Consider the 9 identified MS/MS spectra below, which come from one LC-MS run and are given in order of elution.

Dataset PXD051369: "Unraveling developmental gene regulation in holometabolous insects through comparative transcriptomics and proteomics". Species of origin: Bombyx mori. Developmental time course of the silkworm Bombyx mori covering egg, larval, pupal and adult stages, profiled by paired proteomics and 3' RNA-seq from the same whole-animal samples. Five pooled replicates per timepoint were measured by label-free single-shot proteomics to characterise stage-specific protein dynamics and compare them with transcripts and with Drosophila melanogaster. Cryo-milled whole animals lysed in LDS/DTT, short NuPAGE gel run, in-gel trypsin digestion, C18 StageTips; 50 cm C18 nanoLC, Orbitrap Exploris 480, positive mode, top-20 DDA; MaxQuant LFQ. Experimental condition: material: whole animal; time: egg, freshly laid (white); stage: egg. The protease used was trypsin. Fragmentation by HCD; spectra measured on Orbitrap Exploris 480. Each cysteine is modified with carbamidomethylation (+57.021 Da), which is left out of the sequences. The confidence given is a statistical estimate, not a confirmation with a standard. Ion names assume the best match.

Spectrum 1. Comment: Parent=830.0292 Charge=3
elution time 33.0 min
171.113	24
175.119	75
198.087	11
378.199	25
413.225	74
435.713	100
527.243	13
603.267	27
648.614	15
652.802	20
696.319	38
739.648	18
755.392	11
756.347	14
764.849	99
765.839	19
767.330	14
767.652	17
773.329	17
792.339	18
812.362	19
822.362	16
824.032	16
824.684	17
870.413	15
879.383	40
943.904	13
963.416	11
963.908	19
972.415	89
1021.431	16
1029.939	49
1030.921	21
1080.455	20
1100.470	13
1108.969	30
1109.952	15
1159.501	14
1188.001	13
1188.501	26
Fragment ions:
- 175.119: y1 +R
- 413.225: y3 +TH
- 755.392: y6 +RAD
- 378.199: y6 2+
- 870.413: y7 +D
- 435.713: y7 2+
- 603.267: y10 2+ +YGD
- 652.802: y11 2+ +V
- 696.319: y12 2+ +S
- 764.849: y13 2+ +H
- 822.362: y14 2+ +D
- 879.383: y15 2+ +N
- 943.904: y16 2+ +E
- 972.415: y17 2+ +G
- 1080.455: y19 2+ +TD
- 1108.969: y20 2+ +G
- 739.648: y20 3+
- 773.329: y21 3+ +T
- 1188.001: y22 2+ +G
- 792.339: y22 3+
- 171.113: b2 +LG
- 1188.501: y10-NH3
- 963.416: y17-H2O 2+
- 963.908: y17-NH3 2+
- 527.243: b6-H2O
- 824.032: p-H2O 3+
Top candidate: LGTGTDGENDHSVYGDDRADTHR [99%]
Elemental formula: C99H150N34O42 | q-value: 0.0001 | Organism: Bombyx mori | Order not shown by the fragments: T5-D6, Y14-D16, R18-D20, T21-H22

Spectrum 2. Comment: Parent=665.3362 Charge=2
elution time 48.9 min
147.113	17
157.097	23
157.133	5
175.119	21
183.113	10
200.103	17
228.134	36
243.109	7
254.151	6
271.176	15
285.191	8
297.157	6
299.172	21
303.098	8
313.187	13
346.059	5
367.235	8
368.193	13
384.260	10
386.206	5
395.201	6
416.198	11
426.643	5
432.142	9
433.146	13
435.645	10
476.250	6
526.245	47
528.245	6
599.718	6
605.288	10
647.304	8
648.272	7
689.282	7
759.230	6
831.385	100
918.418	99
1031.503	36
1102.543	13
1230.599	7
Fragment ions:
- 175.119: y1 +R
- 476.250: y4 +EAT
- 605.288: y5 +E
- 831.385: y7 +PE
- 416.198: y7 2+
- 918.418: y8 +S
- 1031.503: y9 +L
- 1102.543: y10 +A
- 1230.599: y12 +GA
- 157.097: b2 +VG
- 228.134: b3 +A
- 299.172: b4 +A
- 271.176: a4
- 200.103: GAA internal
- 313.187: GAAL internal
Top candidate: VGAALSPEEEATR [99%]
Elemental formula: C55H92N16O22 | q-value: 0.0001 | Order not shown by the fragments: P7-E8, E10-T12

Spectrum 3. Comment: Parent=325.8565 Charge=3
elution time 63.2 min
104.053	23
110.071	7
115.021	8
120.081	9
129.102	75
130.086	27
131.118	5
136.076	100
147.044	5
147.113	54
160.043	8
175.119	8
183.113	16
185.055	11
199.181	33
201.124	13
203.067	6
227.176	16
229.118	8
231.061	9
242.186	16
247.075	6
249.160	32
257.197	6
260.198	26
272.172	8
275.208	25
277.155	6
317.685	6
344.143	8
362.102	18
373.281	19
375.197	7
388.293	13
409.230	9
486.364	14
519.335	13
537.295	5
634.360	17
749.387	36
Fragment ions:
- 147.113: y1 +K
- 275.208: y2 +K
- 388.293: y3 +L
- 519.335: y4 +M
- 634.360: y5 +D
- 317.685: y5 2+
- 749.387: y6 +D
- 375.197: y6 2+
- 227.176: b2 +LL
- 129.102: y1-H2O
- 130.086: y1-NH3
- 257.197: y2-H2O
- 199.181: a2
- 344.143: LDD internal
- 362.102: DDM internal
- 104.053: M immonium
Top candidate: LLDDMLKK [99%]
Elemental formula: C43H78N10O13S | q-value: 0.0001 | Organism: Bombyx mori | Order not shown by the fragments: none

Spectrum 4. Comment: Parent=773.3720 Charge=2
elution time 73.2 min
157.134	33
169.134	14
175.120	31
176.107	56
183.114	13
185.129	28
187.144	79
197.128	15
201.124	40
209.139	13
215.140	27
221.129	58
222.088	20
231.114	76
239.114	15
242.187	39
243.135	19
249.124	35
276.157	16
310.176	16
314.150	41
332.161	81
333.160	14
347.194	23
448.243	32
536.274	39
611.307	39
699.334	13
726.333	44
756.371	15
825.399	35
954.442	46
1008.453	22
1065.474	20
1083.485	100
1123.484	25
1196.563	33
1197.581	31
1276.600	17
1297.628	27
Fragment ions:
- 276.157: y2 +EK
- 347.194: y3 +A
- 448.243: y4 +T
- 611.307: y5 +Y
- 726.333: y6 +D
- 825.399: y7 +V
- 954.442: y8 +E
- 1083.485: y9 +E
- 1196.563: y10 +I
- 1297.628: y11 +T
- 249.124: b2 +FT
- 1065.474: y9-H2O
- 231.114: b2-H2O
- 332.161: b3-H2O
- 221.129: a2
- 187.144: TI-CO internal
- 197.128: TI-H2O internal
- 215.140: TI internal
- 243.135: IE internal
Top candidate: FTTIEEVDYTAEK [99%]
Elemental formula: C69H104N14O26 | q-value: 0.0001 | Organism: Bombyx mori | Order not shown by the fragments: F1-T2, E12-K13

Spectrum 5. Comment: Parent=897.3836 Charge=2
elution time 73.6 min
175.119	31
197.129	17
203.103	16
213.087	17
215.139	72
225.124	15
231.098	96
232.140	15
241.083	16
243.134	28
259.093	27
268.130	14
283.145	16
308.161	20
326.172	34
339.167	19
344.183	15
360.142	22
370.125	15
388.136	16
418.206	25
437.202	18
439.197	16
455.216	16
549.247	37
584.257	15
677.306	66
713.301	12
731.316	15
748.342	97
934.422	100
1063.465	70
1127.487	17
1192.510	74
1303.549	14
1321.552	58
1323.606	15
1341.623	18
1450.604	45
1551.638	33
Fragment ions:
- 175.119: y1 +R
- 418.206: y3 +NE
- 549.247: y4 +M
- 677.306: y5 +Q
- 748.342: y6 +A
- 934.422: y7 +W
- 1063.465: y8 +E
- 1192.510: y9 +E
- 1321.552: y10 +E
- 1450.604: y11 +E
- 1551.638: y12 +T
- 243.134: b2 +EL
- 344.183: b3 +T
- 731.316: b6 +EEE
- 1303.549: y10-H2O
- 225.124: b2-H2O
- 326.172: b3-H2O
- 455.216: b4-H2O
- 584.257: b5-H2O
- 713.301: b6-H2O
- 215.139: a2
- 203.103: TE-CO internal
- 213.087: TE-H2O internal
- 231.098: TE internal
- 241.083: EE-H2O internal
- 259.093: EE internal
- 360.142: TEE internal
- 370.125: EEE-H2O internal
- 388.136: EEE internal
Top candidate: ELTEEEEWAQMNER [99%]
Elemental formula: C74H112N20O30S | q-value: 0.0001 | Organism: Bombyx mori | Order not shown by the fragments: E1-L2, N12-E13

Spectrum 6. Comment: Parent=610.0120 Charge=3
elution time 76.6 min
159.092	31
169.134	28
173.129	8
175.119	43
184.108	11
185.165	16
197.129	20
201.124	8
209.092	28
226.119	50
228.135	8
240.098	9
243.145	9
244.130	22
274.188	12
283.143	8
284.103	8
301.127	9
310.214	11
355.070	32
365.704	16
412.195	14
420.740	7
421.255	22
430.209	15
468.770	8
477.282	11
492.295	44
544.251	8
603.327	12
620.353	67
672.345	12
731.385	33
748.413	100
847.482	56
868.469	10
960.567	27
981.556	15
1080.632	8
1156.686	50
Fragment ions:
- 175.119: y1 +R
- 274.188: y2 +V
- 421.255: y3 +F
- 492.295: y4 +A
- 620.353: y5 +Q
- 748.413: y6 +Q
- 847.482: y7 +V
- 960.567: y8 +L
- 1156.686: y10 +PV
- 244.130: b2 +DK
- 430.209: b3 +W
- 544.251: b4 +N
- 672.345: b5 +K
- 868.469: b7 +PV
- 981.556: b8 +L
- 1080.632: b9 +V
- 603.327: y5-NH3
- 731.385: y6-NH3
- 226.119: b2-H2O
- 412.195: b3-H2O
- 169.134: PV-CO internal
- 197.129: PV internal
- 228.135: VQ internal
- 243.145: NK internal
- 310.214: PVL internal
- 159.092: W immonium
Top candidate: DKWNKPVLVQQAFVR [99%]
Elemental formula: C85H134N24O21 | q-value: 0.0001 | Organism: Bombyx mori | Order not shown by the fragments: D1-K2, P6-V7

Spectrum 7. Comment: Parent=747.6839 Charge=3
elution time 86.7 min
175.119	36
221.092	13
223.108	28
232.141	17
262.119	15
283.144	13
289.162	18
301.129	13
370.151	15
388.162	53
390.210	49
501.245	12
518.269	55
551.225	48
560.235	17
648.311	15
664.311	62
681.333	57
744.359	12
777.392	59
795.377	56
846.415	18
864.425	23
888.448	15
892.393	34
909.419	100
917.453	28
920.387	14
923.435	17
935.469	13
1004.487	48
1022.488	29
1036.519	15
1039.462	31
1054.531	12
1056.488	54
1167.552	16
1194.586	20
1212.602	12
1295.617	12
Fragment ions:
- 175.119: y1 +R
- 289.162: y2 +N
- 390.210: y3 +T
- 518.269: y4 +Q
- 681.333: y5 +Y
- 795.377: y6 +N
- 909.419: y7 +N
- 1056.488: y8 +F
- 388.162: b3 +SYH
- 551.225: b4 +Y
- 664.311: b5 +L
- 777.392: b6 +L
- 864.425: b7 +S
- 935.469: b8 +A
- 1022.488: b9 +S
- 501.245: y4-NH3
- 892.393: y7-NH3
- 1039.462: y8-NH3
- 370.151: b3-H2O
- 846.415: b7-H2O
- 917.453: b8-H2O
- 1004.487: b9-H2O
- 1167.552: b10-H2O
- 223.108: a2
- 262.119: FN internal
- 301.129: YH internal
Top candidate: SYHYLLSASYFNNYQTNR [99%]
Elemental formula: C102H141N27O31 | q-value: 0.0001 | Order not shown by the fragments: S1-H3

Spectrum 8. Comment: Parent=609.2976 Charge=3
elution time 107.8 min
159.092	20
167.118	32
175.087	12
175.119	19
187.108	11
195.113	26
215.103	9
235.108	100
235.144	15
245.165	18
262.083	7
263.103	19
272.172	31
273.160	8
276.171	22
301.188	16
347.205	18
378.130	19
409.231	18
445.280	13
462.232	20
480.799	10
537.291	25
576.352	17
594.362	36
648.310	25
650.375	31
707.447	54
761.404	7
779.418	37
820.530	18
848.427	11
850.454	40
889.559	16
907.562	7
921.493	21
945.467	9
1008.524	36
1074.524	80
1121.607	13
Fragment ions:
- 175.119: y1 +R
- 347.205: y3 +TA
- 462.232: y4 +D
- 648.310: y5 +W
- 761.404: y6 +L
- 848.427: y7 +S
- 1074.524: y9 +PE
- 263.103: b2 +DF
- 378.130: b3 +D
- 235.108: a2
- 159.092: W immonium
Top candidate: DFDVFKPESLWDTAR [99%]
Elemental formula: C84H120N20O26 | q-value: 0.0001 | Organism: Bombyx mori | Order not shown by the fragments: D1-F2, V4-K6, P7-E8, T13-A14

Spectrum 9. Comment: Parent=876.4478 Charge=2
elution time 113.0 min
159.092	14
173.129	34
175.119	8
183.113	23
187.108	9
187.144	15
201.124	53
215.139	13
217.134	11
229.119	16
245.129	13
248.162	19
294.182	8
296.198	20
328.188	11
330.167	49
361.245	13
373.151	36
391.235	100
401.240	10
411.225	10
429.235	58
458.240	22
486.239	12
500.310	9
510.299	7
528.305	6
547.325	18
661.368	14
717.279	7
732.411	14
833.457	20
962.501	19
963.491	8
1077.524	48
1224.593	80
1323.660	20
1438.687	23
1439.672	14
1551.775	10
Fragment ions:
- 248.162: y2 +TK
- 361.245: y3 +L
- 547.325: y4 +W
- 661.368: y5 +N
- 732.411: y6 +A
- 833.457: y7 +T
- 962.501: y8 +E
- 1077.524: y9 +D
- 1224.593: y10 +F
- 1323.660: y11 +V
- 1438.687: y12 +D
- 1551.775: y13 +L
- 201.124: b2 +VT
- 429.235: b4 +LD
- 528.305: b5 +V
- 183.113: b2-H2O
- 296.198: b3-H2O
- 411.225: b4-H2O
- 510.299: b5-H2O
- 173.129: a2
- 401.240: a4
- 500.310: a5
- 187.144: TL-CO internal
- 215.139: TL internal
- 229.119: LD internal
- 328.188: LDV internal
- 330.167: TLD internal
- 159.092: W immonium
Top candidate: VTLDVFDETANWLTK [99%]
Elemental formula: C80H122N18O26 | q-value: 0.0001 | Organism: Bombyx mori | Order not shown by the fragments: V1-T2, T14-K15